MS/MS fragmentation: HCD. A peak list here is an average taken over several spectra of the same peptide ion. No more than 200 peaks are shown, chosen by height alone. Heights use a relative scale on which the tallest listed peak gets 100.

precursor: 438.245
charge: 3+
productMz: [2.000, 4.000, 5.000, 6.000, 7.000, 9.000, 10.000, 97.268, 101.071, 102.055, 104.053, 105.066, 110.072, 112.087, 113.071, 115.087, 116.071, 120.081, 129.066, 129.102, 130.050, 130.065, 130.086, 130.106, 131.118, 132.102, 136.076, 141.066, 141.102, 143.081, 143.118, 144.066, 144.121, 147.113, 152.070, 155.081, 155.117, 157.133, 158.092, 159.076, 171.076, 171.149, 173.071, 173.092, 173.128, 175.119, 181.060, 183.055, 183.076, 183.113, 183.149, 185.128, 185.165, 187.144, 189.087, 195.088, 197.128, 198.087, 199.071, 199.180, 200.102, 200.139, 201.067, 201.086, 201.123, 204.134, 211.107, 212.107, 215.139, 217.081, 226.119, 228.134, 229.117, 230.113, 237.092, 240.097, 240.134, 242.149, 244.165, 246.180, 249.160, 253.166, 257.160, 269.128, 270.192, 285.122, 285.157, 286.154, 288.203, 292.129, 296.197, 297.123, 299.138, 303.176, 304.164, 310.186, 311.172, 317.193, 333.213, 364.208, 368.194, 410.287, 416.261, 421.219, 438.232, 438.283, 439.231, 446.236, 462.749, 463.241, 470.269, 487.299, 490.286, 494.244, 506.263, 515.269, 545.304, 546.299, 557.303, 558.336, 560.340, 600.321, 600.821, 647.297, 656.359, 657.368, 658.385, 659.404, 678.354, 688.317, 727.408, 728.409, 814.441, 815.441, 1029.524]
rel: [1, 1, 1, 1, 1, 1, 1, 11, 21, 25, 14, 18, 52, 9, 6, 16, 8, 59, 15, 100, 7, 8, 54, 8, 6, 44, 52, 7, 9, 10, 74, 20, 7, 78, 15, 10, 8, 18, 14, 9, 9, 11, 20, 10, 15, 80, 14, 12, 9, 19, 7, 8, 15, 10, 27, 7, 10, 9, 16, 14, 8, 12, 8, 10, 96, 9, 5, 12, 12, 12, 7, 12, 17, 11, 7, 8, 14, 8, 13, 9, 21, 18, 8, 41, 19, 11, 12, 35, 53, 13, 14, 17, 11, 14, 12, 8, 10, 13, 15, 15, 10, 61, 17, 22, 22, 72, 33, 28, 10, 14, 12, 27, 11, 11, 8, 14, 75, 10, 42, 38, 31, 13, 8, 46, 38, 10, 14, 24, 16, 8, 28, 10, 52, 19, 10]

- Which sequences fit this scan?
  #1 IGLSQSAVSHSVK, probability 99%

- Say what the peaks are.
  101.071 → imm. Q
110.072 → imm. H
129.102 → y1-H2O
130.086 → y1-NH3
143.118 → a2
144.121 → a2 13C
147.113 → y1
246.180 → y2
333.213 → y3
364.208 → y7(2+)
462.749 → y9-H2O(2+)
463.241 → y9-NH3(2+)
470.269 → y4
506.263 → y10-H2O(2+)
515.269 → y10(2+)
557.303 → y5
600.321 → y12(2+)
600.821 → y12(2+) 13C
727.408 → y7
728.409 → y7 13C
814.441 → y8
815.441 → y8 13C
1029.524 → y10

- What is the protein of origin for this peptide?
  Uncharacterized HTH-type transcriptional regulator YfeR (yfeR, P0ACR7), residues 27 to 39.

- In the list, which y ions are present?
  y1, y2, y3, y4, y5, y7, y8, y10 and y12.